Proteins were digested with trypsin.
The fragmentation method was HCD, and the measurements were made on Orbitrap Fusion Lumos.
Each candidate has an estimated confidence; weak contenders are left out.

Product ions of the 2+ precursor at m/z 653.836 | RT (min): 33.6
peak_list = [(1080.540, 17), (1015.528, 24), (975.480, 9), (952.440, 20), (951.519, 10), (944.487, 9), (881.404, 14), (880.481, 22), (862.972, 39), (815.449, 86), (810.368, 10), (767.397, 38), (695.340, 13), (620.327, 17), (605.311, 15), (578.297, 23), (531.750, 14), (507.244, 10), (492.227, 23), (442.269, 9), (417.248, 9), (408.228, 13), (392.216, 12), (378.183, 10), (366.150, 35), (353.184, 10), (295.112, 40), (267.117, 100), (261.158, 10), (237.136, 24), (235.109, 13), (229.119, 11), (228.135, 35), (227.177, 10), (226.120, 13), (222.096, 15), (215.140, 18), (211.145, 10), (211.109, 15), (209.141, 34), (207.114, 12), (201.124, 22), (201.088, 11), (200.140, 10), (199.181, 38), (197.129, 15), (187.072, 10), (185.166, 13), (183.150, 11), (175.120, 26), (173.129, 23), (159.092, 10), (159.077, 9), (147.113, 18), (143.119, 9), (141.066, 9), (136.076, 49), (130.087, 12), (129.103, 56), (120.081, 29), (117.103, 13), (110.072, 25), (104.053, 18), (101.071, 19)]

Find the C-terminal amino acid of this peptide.
Residue: arginine (R).

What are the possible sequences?
LIQAADYDIER
Match probability: 0.99
Other contenders: nothing close

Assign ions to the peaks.
136.076 [Imm-Y]; 199.181 [a2]; 175.120 [y1]; 952.440 [y8]; 101.071 [Imm-Q]; 531.750 [y9-H2O++]; 881.404 [y7]; 695.340 [y5]; 810.368 [y6]; 227.177 [b2]; 417.248 [y3]